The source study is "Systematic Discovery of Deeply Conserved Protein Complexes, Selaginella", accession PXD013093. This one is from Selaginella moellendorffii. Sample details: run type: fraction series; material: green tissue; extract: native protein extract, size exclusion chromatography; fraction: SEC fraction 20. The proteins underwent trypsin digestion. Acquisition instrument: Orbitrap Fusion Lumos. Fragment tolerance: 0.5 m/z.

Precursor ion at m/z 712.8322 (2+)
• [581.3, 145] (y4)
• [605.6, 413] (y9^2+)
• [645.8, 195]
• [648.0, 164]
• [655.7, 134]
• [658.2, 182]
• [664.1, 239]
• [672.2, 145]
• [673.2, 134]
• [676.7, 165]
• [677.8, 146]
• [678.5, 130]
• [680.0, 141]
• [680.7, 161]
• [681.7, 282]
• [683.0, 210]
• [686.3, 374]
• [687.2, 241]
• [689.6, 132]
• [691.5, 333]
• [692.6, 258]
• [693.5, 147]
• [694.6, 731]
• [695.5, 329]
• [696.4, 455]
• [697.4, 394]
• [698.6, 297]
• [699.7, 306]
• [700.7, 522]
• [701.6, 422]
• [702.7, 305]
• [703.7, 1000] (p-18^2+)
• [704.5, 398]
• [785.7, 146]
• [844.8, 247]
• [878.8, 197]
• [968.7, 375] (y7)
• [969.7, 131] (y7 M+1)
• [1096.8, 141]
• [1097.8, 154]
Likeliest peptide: SQIQSYHENYR
Confidence: fairly high
Molecular formula: C61H89N19O21; Calculated mass: 1423.6480 Da; Precursor error: +1.3 ppm; Share of listed intensity explained: 19%; Bonds covered: 3 of 10; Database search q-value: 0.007